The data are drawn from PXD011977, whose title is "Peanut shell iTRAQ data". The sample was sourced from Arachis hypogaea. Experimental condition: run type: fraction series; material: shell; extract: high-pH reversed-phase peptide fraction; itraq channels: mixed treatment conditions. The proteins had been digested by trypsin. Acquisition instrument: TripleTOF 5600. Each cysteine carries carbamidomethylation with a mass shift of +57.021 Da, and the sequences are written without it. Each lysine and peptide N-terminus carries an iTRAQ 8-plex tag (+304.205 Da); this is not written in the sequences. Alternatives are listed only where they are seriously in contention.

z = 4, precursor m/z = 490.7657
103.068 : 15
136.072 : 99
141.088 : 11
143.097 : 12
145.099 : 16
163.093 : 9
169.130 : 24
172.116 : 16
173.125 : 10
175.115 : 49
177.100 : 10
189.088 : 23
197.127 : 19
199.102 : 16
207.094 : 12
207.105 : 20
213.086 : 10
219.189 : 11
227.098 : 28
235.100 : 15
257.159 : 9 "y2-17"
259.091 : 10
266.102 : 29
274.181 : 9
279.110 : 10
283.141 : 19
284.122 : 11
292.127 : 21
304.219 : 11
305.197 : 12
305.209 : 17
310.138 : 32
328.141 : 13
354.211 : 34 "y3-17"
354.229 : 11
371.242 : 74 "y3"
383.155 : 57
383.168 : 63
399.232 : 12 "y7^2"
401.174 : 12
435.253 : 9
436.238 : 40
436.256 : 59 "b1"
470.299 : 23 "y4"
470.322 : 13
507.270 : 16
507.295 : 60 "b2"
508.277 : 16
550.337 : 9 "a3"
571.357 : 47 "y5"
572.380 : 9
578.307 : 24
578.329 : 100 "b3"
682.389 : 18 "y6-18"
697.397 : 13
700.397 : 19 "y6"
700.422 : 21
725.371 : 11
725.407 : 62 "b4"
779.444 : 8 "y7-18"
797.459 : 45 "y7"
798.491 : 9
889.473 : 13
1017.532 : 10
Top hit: MAAFYAGFPETVPVR, probability 0.99
Mods: only the fixed ones; Theoretical neutral mass: 1959.0231 Da; Intensity explained: 37%; Bonds covered: 9 of 14; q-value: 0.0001; Stretches of unproven order: Y5-F8, P13-R15